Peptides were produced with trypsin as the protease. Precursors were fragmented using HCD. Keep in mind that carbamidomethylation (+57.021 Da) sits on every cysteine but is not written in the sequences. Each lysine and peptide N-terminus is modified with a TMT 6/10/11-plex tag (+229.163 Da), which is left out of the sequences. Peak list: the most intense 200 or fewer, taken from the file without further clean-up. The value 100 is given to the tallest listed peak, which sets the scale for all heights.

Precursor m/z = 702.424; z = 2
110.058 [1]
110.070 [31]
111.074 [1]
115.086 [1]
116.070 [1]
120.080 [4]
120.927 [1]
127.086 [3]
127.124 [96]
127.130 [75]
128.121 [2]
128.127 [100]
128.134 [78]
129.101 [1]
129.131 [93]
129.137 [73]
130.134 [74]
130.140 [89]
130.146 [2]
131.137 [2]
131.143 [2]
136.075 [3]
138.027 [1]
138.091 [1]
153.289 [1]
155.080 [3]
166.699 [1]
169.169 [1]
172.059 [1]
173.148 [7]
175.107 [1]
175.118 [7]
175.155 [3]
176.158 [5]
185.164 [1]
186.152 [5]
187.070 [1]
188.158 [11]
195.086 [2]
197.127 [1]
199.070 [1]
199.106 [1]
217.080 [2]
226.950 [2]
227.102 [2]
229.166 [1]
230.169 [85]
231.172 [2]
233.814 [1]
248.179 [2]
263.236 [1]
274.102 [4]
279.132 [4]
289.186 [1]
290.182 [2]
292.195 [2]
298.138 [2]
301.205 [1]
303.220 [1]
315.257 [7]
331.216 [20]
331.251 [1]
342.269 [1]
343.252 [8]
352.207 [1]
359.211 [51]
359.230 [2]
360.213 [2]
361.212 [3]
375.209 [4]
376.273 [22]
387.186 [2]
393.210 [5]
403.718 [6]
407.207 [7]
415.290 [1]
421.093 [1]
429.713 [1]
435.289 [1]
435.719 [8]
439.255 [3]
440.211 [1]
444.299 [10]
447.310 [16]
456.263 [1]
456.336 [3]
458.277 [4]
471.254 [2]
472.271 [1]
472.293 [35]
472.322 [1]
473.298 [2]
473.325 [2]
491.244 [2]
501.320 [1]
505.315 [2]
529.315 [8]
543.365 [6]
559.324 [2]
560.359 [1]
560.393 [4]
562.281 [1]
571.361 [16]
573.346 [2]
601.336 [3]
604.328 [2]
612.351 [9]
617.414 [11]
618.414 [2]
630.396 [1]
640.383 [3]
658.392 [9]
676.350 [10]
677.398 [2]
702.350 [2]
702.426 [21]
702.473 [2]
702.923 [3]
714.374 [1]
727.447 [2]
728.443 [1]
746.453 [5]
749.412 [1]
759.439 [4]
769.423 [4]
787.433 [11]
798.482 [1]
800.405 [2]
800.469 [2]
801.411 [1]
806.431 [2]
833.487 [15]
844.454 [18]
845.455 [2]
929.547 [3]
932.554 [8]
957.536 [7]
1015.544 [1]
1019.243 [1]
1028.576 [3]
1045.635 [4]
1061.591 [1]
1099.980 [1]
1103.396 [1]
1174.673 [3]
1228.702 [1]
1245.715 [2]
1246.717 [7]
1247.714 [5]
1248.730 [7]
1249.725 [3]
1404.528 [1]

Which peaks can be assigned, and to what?
y1 376.273
y2 447.310
y3 560.393
y4 617.414
y5 746.453
y6 833.487
y7 932.554
y8 1045.635
b1 359.211
b2 472.293
b3 571.361
b4 658.392
b5 787.433
b6 844.454
b7 957.536
b8 1028.576
b4-H2O 640.383
b5-H2O 769.423
a1 331.216
a2 444.299
a3 543.365
a4 630.396
a5 759.439
a7 929.547
p(2+) 702.426
int(EG) 187.070
int(SE-H2O) 199.070
int(SE) 217.080
int(SEG) 274.102
int(SEGI) 387.186
intact tag 230.169
tag reporter 127.124
tag reporter 127.130
tag reporter 128.121
tag reporter 128.127
tag reporter 128.134
tag reporter 129.131
tag reporter 129.137
tag reporter 130.134
tag reporter 130.140
tag reporter 130.146
tag reporter 131.137
tag reporter 131.143
intact tag isotope 231.172
b1 isotope 360.213
b2 isotope 473.298
y4 isotope 618.414
p(2+) isotope 702.923
b6 isotope 845.455

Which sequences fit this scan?
ELVSEGIAK (confidence 99%)

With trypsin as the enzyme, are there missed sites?
No site was missed.